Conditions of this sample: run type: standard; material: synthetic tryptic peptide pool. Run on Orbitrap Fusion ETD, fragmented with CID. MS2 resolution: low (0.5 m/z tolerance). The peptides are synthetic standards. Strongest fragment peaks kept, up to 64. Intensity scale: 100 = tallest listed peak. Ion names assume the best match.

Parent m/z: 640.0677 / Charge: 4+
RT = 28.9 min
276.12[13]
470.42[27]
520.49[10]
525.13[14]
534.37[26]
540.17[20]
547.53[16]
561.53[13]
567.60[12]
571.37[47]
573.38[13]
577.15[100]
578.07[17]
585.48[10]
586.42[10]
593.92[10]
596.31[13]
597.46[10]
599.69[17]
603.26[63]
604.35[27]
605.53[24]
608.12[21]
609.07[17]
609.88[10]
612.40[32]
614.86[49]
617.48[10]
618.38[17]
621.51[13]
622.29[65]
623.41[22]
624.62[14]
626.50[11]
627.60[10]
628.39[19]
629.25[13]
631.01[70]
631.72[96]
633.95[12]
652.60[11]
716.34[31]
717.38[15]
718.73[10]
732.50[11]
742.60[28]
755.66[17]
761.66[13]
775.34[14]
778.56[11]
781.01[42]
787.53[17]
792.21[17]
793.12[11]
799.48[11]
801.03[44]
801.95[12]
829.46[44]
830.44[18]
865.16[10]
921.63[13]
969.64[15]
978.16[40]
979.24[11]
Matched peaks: 276.12 = y2 +EK | 603.26 = y5 +PTE | 716.34 = y6 +I | 829.46 = y7 +I | 787.53 = y13²⁺ | 781.01 = y20³⁺ | 732.50 = b13²⁺ | 801.03 = b14²⁺ +H | 865.16 = b15²⁺ +Q | 577.15 = b15³⁺ | 921.63 = b16²⁺ +I | 614.86 = b16³⁺ | 978.16 = b17²⁺ +I | 718.73 = y12²⁺ or b19³⁺ | 604.35 = y5 13C | 717.38 = y6 13C | 830.44 = y7 13C
Proposed peptide: C(cam)GDSLNHSLHLTQHQIIPTEEK
Confidence: 99%
Molecular formula: C108H173N33O37S; Mass error: +1.0 ppm; Explained intensity: 37%; Bonds covered: 8 of 21; Measured neutral mass: 2556.242 Da